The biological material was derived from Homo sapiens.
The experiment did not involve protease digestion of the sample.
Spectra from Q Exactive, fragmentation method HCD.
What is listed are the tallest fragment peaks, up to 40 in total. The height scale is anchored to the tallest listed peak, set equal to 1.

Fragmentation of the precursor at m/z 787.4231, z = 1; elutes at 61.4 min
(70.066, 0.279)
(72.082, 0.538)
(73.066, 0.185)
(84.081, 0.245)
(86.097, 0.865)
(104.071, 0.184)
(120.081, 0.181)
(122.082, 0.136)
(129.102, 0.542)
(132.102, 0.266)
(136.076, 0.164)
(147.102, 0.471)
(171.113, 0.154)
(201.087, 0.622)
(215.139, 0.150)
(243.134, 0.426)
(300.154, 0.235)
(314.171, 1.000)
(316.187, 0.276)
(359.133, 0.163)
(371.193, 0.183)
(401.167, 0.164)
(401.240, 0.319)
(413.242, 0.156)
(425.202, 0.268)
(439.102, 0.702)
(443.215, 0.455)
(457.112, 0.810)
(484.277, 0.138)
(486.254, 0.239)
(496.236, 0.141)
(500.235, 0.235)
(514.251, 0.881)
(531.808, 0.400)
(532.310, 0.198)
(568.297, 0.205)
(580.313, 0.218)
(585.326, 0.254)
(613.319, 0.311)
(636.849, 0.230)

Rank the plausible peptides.
1. AELEAVGV - near certain

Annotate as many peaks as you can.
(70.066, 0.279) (?)
(72.082, 0.538) (immonium V)
(73.066, 0.185) (?)
(84.081, 0.245) (?)
(86.097, 0.865) (immonium L/I)
(104.071, 0.184) (?)
(120.081, 0.181) (?)
(122.082, 0.136) (?)
(129.102, 0.542) (?)
(132.102, 0.266) (?)
(136.076, 0.164) (?)
(147.102, 0.471) (?)
(171.113, 0.154) (?)
(201.087, 0.622) (b2)
(215.139, 0.150) (?)
(243.134, 0.426) (?)
(300.154, 0.235) (int. EAV)
(314.171, 1.000) (b3)
(316.187, 0.276) (?)
(359.133, 0.163) (?)
(371.193, 0.183) (?)
(401.167, 0.164) (?)
(401.240, 0.319) (?)
(413.242, 0.156) (int. LEAV)
(425.202, 0.268) (b4-H2O)
(439.102, 0.702) (?)
(443.215, 0.455) (b4)
(457.112, 0.810) (?)
(484.277, 0.138) (?)
(486.254, 0.239) (a5)
(496.236, 0.141) (b5-H2O)
(500.235, 0.235) (?)
(514.251, 0.881) (b5)
(531.808, 0.400) (?)
(532.310, 0.198) (?)
(568.297, 0.205) (?)
(580.313, 0.218) (?)
(585.326, 0.254) (a6)
(613.319, 0.311) (b6)
(636.849, 0.230) (?)

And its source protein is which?
Glycerol-3-phosphate phosphatase (PGP, A6NDG6), residues 131 to 138.

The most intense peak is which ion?
It is b3 at m/z 314.171: the first 3 residues (AEL), charge 1+.

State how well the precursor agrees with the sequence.
The calculated m/z comes out at 787.4196, for an error of +4.4 ppm.

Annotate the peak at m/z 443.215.
The signal at m/z 443.215 corresponds to b4, namely the first 4 residues (AELE), charge 1+.